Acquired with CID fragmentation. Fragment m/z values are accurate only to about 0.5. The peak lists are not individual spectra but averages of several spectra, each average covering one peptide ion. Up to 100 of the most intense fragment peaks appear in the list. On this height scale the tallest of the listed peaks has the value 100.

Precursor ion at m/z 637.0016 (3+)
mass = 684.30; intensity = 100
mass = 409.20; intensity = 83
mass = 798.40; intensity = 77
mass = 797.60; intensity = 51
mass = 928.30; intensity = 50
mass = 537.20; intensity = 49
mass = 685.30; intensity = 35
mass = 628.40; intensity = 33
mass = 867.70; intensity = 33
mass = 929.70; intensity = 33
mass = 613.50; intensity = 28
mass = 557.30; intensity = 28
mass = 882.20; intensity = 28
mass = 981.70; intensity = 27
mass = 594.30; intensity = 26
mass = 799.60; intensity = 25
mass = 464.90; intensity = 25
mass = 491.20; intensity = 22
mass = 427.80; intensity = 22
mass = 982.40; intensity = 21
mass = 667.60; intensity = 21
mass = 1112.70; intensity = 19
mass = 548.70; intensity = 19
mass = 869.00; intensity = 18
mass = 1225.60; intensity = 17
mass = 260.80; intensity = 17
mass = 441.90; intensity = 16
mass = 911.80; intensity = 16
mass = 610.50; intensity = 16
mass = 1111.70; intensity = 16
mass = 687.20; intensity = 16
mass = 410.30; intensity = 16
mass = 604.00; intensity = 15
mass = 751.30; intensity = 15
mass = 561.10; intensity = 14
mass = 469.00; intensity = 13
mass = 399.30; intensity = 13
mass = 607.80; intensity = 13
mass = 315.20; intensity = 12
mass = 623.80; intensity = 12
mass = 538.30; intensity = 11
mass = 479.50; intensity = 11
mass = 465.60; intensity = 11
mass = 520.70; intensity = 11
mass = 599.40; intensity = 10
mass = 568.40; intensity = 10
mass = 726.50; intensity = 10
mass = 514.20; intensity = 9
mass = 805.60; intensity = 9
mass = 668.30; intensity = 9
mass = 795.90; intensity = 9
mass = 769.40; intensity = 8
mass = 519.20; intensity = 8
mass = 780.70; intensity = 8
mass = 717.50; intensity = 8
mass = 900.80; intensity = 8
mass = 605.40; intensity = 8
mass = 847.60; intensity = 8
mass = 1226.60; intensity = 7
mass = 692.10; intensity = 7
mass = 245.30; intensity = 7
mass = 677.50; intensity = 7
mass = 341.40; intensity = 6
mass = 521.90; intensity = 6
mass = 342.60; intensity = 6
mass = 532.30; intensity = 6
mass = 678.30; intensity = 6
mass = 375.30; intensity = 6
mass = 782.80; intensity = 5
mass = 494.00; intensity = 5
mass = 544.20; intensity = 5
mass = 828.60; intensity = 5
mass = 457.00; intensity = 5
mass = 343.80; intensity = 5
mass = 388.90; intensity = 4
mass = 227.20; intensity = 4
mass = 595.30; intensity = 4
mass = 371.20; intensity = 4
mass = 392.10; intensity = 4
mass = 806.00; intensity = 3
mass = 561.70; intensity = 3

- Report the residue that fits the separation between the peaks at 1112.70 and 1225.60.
  A gap of 112.90 fits leucine or isoleucine (L/I), residue mass 113.08.

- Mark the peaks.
  409.20,y3 +PHR
537.20,y4 +Q
684.30,y5 +F
797.60,y6 +L
399.30,y6 2+
928.30,y7 +M
464.90,y7 2+
514.20,y8 2+ +V
692.10,y11 2+ +KNL
798.40,y13 2+ +PD
315.20,b3 +AGW
769.40,b7
441.90,b8 2+ +L
491.20,b9 2+ +V
1112.70,b10 +M
1225.60,b11 +L
687.20,b12 2+ +F
867.70,b15 2+ +QPH
392.10,y3-NH3
519.20,y4-H2O
613.50,b11 2+ or y15 3+
751.30,b7-H2O or b13 2+
410.30,y3 isotope
538.30,y4 isotope
685.30,y5 isotope
1226.60,b11 isotope

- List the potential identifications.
  AGWPDKNLVMLFQPHR (prob. 0.99)

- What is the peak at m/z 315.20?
  Identity of m/z 315.20: b3 - the first 3 residues (AGW), charge 1+.

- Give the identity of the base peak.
  Ion y5 is the peak at m/z 684.30: the last 5 residues (FQPHR), charge 1+.

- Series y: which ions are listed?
  y3, y4, y5, y6, y7, y8, y11 and y13.